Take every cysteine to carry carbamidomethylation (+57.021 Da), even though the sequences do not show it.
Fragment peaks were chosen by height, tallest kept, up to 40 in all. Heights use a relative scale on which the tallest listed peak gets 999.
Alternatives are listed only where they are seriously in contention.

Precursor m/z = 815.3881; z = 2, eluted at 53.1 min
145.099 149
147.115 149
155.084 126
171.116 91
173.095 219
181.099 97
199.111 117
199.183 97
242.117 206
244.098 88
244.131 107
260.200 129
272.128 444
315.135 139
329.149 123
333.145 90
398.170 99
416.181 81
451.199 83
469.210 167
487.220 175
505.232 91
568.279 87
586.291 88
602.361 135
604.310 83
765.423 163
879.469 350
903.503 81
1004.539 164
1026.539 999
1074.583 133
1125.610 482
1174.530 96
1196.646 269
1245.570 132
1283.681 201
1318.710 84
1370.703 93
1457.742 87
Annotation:
m/z 147.115: y1
m/z 1174.530: y10
m/z 1245.570: y11
m/z 272.128: b3
m/z 604.310: y6-CH4SO
m/z 244.131: a3
Possible sequences:
* DGVIADYDITAAM[Oxidation]MK	weak, 50%
* DGVIADYDITAAMM[Oxidation]K	weak, 40%
These differ only in where the modification sits.
Taxon: Brochothrix thermosphacta
Measured neutral mass: 1628.762 Da

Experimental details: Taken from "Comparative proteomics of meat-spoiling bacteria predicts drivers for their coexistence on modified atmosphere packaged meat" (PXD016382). The sample: material: bacterial cells; medium: meat simulation medium; time: exponential growth phase. The peptides result from digestion with trypsin. Note that the data were acquired on Q Exactive HF-X with HCD fragmentation.